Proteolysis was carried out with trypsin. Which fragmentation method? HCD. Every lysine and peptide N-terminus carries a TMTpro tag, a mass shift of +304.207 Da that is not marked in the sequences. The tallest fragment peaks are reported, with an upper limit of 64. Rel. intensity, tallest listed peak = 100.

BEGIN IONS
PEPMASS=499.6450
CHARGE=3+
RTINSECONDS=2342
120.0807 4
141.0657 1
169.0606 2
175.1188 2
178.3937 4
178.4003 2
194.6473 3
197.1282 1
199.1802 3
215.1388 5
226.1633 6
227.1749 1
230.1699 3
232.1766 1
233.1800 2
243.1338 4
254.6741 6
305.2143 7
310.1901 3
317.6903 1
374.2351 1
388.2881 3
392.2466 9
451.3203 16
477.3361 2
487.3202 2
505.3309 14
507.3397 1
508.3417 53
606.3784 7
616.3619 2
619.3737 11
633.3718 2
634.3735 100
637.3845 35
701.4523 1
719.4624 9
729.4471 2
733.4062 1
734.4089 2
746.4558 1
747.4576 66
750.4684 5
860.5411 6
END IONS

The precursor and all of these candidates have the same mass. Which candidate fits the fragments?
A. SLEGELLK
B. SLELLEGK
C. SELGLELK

B, SLELLEGK. In terms of matched b and y ions, the counts are 5 for A, 11 for B and 4 for C.

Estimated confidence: near certain, 99%
What each peak is: 199.1802 -> int LL-CO, 215.1388 -> int LE-CO, 226.1633 -> y1 2+, 227.1749 -> int LL, 243.1338 -> int LE, 254.6741 -> y2 2+, 305.2143 -> whole tag, 310.1901 -> y3-H2O 2+, 392.2466 -> b1, 451.3203 -> y1, 477.3361 -> a2, 487.3202 -> b2-H2O, 505.3309 -> b2, 508.3417 -> y2, 606.3784 -> a3, 616.3619 -> b3-H2O, 619.3737 -> y3-H2O, 634.3735 -> b3, 637.3845 -> y3, 719.4624 -> a4, 729.4471 -> b4-H2O, 747.4576 -> b4, 750.4684 -> y4, 860.5411 -> b5